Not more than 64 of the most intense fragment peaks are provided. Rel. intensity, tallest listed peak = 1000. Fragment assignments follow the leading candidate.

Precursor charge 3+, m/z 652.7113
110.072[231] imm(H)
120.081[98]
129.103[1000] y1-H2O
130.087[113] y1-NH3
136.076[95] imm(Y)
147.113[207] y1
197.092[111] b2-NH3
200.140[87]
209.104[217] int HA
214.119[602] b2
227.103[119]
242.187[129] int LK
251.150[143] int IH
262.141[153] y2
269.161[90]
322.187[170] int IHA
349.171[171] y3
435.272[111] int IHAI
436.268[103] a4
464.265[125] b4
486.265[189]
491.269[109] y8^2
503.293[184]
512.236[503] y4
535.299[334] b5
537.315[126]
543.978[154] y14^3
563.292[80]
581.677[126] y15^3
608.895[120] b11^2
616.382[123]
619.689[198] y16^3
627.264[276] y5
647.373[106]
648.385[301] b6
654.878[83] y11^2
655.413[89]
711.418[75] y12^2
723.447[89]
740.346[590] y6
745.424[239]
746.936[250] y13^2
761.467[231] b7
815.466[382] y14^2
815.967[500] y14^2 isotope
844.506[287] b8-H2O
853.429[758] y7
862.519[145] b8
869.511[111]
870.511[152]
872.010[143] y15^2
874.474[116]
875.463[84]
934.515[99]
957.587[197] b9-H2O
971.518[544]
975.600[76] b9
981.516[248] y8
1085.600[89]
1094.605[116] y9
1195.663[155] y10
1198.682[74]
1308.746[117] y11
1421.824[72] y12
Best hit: VNIHAIITLKILDYSDK
Confidence: 99%
Other candidates: none found
Molecular formula: C90H150N22O26
Calculated monoisotopic mass: 1955.1092 Da
Mass error: +1.5 ppm
Bond coverage: 16 of 16
Species: Homo sapiens
Order taken from the database: none

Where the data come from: The specimen is from Homo sapiens. enzyme=trypsin. The spectra were recorded with HCD fragmentation.